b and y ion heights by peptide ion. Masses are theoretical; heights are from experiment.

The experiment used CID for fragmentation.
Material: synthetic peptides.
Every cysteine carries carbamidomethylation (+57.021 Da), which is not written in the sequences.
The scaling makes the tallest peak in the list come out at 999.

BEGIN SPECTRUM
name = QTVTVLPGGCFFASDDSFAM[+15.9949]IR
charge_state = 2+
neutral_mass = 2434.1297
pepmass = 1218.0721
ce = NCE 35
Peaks
1793.762: 999 y16; 897.385: 380 y16++; 953.927: 260 y17++; 1906.846: 190 y17; 1057.462: 110 y9; 1128.499: 100 y10; 740.376: 70 y6; 855.403: 70 y7; 1696.709: 70 y15; 1275.567: 60 y11;
1422.636: 50 y12; 642.382: 40 b6; 970.430: 40 y8; 1639.688: 40 y14; 1582.667: 30 y13; 506.276: 20 y4; 529.298: 20 b5; 1003.461: 20 y18++; 1053.985: 20 y19++; 1103.519: 20 y20++;
1160.577: 20 b11; 1307.645: 20 b12; 1378.682: 20 b13; 1580.741: 20 b15; 1695.768: 20 b16; 435.238: 10 y3; 653.344: 10 y5; 791.837: 10 y13++; 1013.508: 10 b10
END SPECTRUM

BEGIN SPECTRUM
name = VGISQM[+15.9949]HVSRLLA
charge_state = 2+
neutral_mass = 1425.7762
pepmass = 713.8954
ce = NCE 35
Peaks
669.372: 999 b12++; 612.830: 978 b11++; 556.287: 315 b10++; 559.356: 221 y5; 868.435: 168 b8; 795.484: 147 y7; 658.425: 105 y6; 664.361: 105 y12++; 579.308: 95 y10++; 635.850: 95 y11++;
472.324: 84 y4; 955.467: 84 b9; 769.366: 74 b7; 942.519: 74 y8; 632.307: 53 b6; 478.237: 42 b9++; 471.763: 32 y8++; 1070.578: 32 y9; 1157.609: 32 y10; 357.213: 21 b4;
485.272: 21 b5; 535.792: 21 y9++; 1111.568: 21 b10; 385.187: 11 b7++; 1224.652: 11 b11
END SPECTRUM

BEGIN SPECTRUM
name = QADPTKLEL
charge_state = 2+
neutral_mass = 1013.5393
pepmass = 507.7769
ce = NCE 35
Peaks
442.230: 999 b8++; 700.424: 666 y6; 350.716: 583 y6++; 815.451: 333 y7; 315.130: 250 b3; 374.229: 250 y3; 883.452: 250 b8; 200.103: 166 b2; 261.145: 83 y2; 408.229: 83 y7++;
754.409: 83 b7
END SPECTRUM

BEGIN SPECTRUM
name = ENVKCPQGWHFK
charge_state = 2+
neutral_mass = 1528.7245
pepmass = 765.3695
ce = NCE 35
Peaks
899.452: 999 y7; 1059.483: 789 y8; 692.317: 390 b11++; 643.827: 250 y10++; 594.293: 230 y9++; 631.287: 220 b5; 674.341: 180 y5; 700.848: 170 y11++; 1187.578: 170 y9; 343.161: 160 b3;
431.240: 120 y3; 618.783: 120 b10++; 294.181: 100 y2; 1236.558: 90 b10; 1099.499: 70 b9; 530.245: 60 y8++; 617.319: 60 y4; 244.093: 50 b2; 471.256: 40 b4; 856.398: 40 b7;
802.399: 30 y6; 913.420: 30 b8; 401.703: 20 y6++; 728.340: 20 b6; 550.253: 10 b9++; 1286.646: 10 y10; 1383.626: 10 b11
END SPECTRUM

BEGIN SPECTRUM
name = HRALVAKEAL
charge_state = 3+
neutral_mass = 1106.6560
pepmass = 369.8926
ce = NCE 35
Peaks
488.788: 999 b9++; 332.182: 761 y3; 531.314: 583 y5; 289.182: 535 b5++; 453.269: 440 b8++; 239.648: 428 b4++; 388.748: 369 b7++; 478.288: 345 b4; 324.701: 274 b6++; 132.102: 226 y1;
648.394: 178 b6; 577.357: 155 b5; 183.106: 143 b3++; 203.139: 143 y2; 630.382: 143 y6; 485.806: 131 y9++; 460.277: 95 y4; 315.695: 83 y6++; 147.587: 71 b2++; 266.160: 59 y5++;
294.167: 59 b2; 365.204: 48 b3; 776.489: 24 b7; 743.466: 12 y7
END SPECTRUM

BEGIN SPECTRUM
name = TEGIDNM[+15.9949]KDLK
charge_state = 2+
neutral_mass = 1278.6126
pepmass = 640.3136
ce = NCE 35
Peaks
1020.430: 999 b9; 525.268: 932 y9++; 260.197: 500 y2; 879.424: 350 y7; 764.397: 233 y6; 1049.530: 200 y9; 1133.514: 183 b10; 516.230: 133 b5; 231.098: 100 b2; 288.119: 100 b3;
589.790: 83 y10++; 375.224: 50 y3; 401.203: 50 b4; 382.702: 33 y6++; 496.758: 33 y8++; 503.319: 33 y4; 510.719: 33 b9++; 905.403: 33 b8; 992.508: 33 y8; 440.216: 17 y7++;
567.261: 17 b10++; 650.354: 17 y5
END SPECTRUM